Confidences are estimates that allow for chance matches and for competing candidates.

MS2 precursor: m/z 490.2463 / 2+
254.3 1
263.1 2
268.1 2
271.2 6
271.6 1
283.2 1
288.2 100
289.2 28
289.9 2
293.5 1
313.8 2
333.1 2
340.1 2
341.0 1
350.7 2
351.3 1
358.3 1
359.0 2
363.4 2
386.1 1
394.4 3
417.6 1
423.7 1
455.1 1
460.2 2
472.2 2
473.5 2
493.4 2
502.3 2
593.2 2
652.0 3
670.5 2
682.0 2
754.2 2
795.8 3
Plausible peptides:
  MVGESSTLR - 0.25
Measured neutral mass: 978.478 Da
Fragment assignments: y2 (288.2)

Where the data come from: The biological material was derived from Arabidopsis thaliana. Conditions of this sample: genotype: DCS6 overexpression (YFP tag); treatment: immunoprecipitation bait DCS6 (YFP tag). Protease used: trypsin. Spectra were acquired by HCD fragmentation; the instrument was Orbitrap Fusion. The fragment scans are low resolution (about ±0.5 m/z).